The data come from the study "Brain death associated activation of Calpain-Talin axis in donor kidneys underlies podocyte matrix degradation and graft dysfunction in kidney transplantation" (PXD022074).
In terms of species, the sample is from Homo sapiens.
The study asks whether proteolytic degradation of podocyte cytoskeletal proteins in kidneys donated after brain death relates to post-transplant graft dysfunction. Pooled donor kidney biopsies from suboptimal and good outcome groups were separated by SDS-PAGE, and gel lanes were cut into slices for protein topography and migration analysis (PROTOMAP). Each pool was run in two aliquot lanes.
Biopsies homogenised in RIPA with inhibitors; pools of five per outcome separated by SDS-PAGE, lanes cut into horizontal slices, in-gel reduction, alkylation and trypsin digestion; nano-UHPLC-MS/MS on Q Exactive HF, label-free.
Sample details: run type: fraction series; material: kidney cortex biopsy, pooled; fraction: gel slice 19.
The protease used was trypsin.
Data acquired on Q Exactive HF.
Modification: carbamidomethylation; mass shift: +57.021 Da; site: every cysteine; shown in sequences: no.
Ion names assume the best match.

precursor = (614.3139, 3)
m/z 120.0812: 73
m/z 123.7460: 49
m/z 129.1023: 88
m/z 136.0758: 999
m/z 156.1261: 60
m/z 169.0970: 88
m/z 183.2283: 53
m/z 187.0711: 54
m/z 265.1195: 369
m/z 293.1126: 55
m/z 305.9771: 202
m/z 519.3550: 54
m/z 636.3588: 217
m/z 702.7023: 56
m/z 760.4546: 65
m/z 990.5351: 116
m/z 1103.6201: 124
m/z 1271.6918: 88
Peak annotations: 136.0758: immonium Y, 265.1195: a2, 636.3588: y11(2+), 1103.6201: y9, 990.5351: y8, 169.0970: int(PA), 760.4546: y6, 293.1126: b2, 187.0711: int(EG)
Match: YEGGYPALTEVMNKLR [0.90]
Mods: none
Calculated monoisotopic mass: 1839.9189 Da
Matched intensity: 74%
Backbone bonds with an ion: 5 of 15
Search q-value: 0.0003
Organism: Homo sapiens
Order not fixed by the main ion series: Y1-E2, G3-Y5, P6-A7, T9-E10, V11-R16